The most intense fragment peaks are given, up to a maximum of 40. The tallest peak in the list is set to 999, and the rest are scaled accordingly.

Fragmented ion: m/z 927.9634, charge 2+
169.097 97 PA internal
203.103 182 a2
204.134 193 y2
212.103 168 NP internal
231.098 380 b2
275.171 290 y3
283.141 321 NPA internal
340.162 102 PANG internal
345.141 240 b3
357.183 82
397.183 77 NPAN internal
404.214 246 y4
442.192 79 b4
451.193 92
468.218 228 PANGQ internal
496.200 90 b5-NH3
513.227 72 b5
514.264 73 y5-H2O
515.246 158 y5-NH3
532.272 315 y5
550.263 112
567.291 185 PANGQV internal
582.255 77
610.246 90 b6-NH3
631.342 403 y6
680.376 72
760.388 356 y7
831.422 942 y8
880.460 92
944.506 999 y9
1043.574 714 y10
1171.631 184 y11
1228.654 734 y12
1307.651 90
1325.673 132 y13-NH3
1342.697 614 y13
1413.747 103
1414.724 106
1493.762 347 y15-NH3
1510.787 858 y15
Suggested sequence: TENPANGQVIAEVQEAGK [very strong, 99%]
Modifications: none; Chemical formula: C77H127N23O30; Theoretical neutral mass: 1853.9119 Da; Precursor error: +0.2 ppm; Cleavages seen: 15 of 17; Source protein: aldehyde dehydrogenase (NAD(+)) (LOC113503573, A0A7E5WMP6); Protein positions: 50-67; Neutral mass: 1853.912 Da; Residues the ladder does not order: T1-E2, G17-K18

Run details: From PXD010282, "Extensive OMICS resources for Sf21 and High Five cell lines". The study's record names Spodoptera frugiperda and Trichoplusia ni. Conditions of this sample: strain: High Five; material: cells; extract: tryptic peptides, high pH reversed-phase prefractionated; method: MaxQuant Andromeda peak list, HCD FTMS. For digestion, trypsin was used. Note that fragments of known charge are reported as if singly charged.